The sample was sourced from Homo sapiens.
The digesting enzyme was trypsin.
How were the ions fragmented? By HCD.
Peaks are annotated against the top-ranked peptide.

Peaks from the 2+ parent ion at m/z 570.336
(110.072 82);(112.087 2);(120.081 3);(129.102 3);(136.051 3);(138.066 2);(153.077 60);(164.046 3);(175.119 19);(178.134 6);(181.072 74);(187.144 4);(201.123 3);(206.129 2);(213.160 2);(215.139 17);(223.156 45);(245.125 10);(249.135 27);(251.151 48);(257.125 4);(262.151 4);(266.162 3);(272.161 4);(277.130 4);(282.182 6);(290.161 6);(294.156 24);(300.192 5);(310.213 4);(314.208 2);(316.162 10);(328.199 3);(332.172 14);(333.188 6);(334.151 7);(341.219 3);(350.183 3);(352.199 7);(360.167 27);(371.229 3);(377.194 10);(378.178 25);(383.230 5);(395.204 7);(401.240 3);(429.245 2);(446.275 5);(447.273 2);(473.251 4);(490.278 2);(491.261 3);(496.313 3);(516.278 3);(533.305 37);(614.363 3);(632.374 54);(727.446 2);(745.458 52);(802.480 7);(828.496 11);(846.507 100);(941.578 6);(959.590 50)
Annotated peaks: 846.507 y_8, 110.072 H immonium, 181.072 b_1, 153.077 a_1, 632.374 y_6, 745.458 y_7, 959.590 y_9, 533.305 y_5, 294.156 b_2, 175.119 y_1, 215.139 LT internal, 828.496 y_8-H2O, 377.194 b_3-H2O, 316.162 y_3-NH3, 245.125 y_2-NH3, 395.204 b_3, 282.182 IVS-H2O internal, 333.188 y_3, 941.578 y_9-H2O, 446.275 y_4, 300.192 IVS internal, 262.151 y_2, 187.144 LT-CO internal, 272.161 SLA internal, 371.229 VSLA internal, 401.240 TIVS internal, 201.123 SL internal, 614.363 y_6-H2O, 516.278 y_5-NH3, 266.162 a_2, 490.278 b_4-H2O, 429.245 y_4-NH3, 727.446 y_7-H2O, 213.160 IV internal, 112.087 R-NH3 immonium, 314.208 TIV internal
Top hit: [+43.0058]-HLTIVSLASR
Confidence in the match: 99%
PTMs: carbamylation on the N-terminus | Theoretical neutral mass: 1138.6459 Da | Matched intensity: 72% | Backbone bonds with an ion: 9 of 9 | Species: Homo sapiens | Observed mass: 1138.657 Da | Residues whose order the peaks leave open: none